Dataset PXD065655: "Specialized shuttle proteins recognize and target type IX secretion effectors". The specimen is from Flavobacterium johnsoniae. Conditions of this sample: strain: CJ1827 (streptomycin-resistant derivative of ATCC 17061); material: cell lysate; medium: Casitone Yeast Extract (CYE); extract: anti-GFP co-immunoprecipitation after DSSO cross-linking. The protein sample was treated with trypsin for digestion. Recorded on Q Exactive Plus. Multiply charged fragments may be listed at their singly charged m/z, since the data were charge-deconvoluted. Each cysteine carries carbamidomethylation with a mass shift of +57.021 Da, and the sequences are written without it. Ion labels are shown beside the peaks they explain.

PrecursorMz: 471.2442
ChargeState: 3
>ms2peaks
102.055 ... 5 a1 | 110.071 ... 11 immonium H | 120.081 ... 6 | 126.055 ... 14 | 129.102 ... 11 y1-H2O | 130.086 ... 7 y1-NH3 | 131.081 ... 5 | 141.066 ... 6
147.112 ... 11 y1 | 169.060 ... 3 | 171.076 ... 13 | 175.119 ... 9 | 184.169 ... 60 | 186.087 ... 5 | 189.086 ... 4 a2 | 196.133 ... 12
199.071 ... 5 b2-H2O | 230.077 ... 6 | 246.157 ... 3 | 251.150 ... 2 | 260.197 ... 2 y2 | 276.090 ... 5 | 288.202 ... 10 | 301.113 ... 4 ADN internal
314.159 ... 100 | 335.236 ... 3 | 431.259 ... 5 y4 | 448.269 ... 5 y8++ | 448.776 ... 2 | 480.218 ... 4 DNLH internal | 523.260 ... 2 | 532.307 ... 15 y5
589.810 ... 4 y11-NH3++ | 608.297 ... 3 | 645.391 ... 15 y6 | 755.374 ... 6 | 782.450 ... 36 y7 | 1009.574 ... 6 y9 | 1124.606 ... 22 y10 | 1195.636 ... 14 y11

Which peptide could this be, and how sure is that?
{"ESADNLHITGNIK": 0.99}

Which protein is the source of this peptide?
DUF4369 domain-containing protein (SAMN05444388_103247, A0A1M5KXE3), residues 21 to 33.

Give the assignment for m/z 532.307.
Ion: y5. m/z: 532.307. Corresponds to the last 5 residues (TGNIK), charge 1+.

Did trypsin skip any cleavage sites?
Missed cleavages: none.

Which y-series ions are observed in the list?
y1, y2, y4, y5, y6, y7, y8, y9, y10 and y11.